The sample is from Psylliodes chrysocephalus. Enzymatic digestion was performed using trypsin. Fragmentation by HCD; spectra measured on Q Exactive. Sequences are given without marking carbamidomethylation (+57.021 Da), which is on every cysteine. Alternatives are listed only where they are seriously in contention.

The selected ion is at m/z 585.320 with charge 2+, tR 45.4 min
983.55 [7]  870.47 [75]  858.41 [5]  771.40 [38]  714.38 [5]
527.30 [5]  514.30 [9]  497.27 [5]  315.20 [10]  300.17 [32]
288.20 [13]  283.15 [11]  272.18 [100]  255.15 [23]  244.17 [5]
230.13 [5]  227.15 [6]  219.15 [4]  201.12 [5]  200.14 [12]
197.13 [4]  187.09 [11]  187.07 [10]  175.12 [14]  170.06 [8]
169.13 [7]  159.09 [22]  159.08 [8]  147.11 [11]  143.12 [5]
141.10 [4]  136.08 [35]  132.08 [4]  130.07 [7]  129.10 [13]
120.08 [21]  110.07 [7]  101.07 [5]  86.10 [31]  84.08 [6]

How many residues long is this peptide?
Residue count: 10.

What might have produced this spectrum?
WIVGEAPEIR
Assignment confidence: high, 99%

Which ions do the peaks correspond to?
86.10 → immonium L/I
159.08 → int(GE-CO)
159.09 → immonium W
175.12 → y1
187.07 → int(GE)
272.18 → a2
288.20 → y2
300.17 → b2
497.27 → y4-NH3
514.30 → y4
714.38 → y6
771.40 → y7
870.47 → y8
983.55 → y9

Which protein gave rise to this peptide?
Pyruvate dehydrogenase phosphatase regulatory subunit, mitochondrial (PSYICH_LOCUS2631, A0A9P0CGL9), residues 360 to 369 (shared; other genes: 1).

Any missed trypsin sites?
None were missed.

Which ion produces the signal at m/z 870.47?
m/z 870.47 is labelled y8, which refers to the last 8 residues (VGEAPEIR), charge 1+.

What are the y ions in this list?
y1, y2, y4, y6, y7, y8 and y9.